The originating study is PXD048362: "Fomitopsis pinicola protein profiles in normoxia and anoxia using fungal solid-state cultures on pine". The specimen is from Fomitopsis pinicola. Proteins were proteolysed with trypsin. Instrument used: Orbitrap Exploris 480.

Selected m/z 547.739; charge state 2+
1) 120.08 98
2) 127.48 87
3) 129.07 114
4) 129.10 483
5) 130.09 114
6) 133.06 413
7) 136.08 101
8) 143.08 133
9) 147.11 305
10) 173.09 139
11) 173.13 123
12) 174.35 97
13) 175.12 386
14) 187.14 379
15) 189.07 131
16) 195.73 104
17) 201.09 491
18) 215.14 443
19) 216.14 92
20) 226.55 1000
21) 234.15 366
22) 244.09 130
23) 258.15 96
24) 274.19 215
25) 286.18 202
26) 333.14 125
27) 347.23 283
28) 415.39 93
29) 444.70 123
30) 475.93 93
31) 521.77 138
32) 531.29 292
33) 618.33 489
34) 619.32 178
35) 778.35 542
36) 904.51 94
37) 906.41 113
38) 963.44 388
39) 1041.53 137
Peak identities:
- 175.12: y1
- 274.19: y2
- 531.29: y5
- 618.33: y6
- 778.35: y7
- 906.41: y8
- 963.44: y9
- 189.07: b2
- 444.70: y8-H2O^2+
Ranking:
1) MGQC[Carbamidomethyl]SGAEVR (confidence 99%)
Calculated mass: 1093.4645 Da | Share of listed intensity explained: 29% | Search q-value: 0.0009 | Residues the ladder does not order: G6-E8